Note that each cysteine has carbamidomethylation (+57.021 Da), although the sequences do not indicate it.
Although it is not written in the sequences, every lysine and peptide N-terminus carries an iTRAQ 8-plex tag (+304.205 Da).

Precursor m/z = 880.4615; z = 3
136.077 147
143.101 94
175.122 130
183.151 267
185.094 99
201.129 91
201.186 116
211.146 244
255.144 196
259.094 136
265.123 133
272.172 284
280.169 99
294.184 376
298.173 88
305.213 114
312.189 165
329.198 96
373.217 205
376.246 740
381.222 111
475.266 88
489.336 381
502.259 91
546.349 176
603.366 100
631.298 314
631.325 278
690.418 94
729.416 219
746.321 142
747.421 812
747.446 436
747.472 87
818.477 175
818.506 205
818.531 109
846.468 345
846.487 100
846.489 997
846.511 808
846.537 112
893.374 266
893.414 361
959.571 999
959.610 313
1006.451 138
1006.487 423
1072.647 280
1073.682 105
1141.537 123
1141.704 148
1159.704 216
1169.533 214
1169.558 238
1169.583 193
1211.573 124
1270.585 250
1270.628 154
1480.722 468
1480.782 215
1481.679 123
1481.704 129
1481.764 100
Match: AIGGSGVLISPLTYIFDEETPR (confidence 99%)
Modified residues: only the fixed ones
Precursor mass error: -20.2 ppm
Share of listed intensity explained: 66%
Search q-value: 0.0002
Residues the ladder does not order: P11-L12
Ions assigned: 959.57 is b8; 846.49 is b7; 747.42 is b6; 376.25 is b1; 1480.72 is y12; 1006.49 is y8; 489.34 is b2; 294.18 is internal PLT-H2O; 893.41 is y7; 631.30 is y5; 272.17 is y2; 1072.65 is b9; 183.15 is internal PL-CO; 1270.59 is y10; 211.15 is internal PL; 1169.56 is y9; 729.42 is b6-H2O; 1159.70 is b10; 818.51 is a7; 373.22 is y3; 255.14 is y2-NH3; 546.35 is b3; 312.19 is internal PLT; 1141.70 is b10-H2O; 136.08 is Imm-Y; 746.32 is y6; 259.09 is internal EE; 175.12 is y1; 1481.70 is y12 iso1; 305.21 is tag ion; 603.37 is b4; 185.09 is internal SP; 690.42 is b5; 502.26 is y4; 298.17 is internal ISP

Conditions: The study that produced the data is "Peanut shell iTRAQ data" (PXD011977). The sample under study is from Arachis hypogaea. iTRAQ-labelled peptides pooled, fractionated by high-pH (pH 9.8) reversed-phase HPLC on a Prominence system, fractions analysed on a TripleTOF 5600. Sample conditions: run type: fraction series; material: shell; extract: high-pH reversed-phase peptide fraction; itraq channels: mixed treatment conditions. The protease here was trypsin. The experiment used TripleTOF 5600 as its mass spectrometer.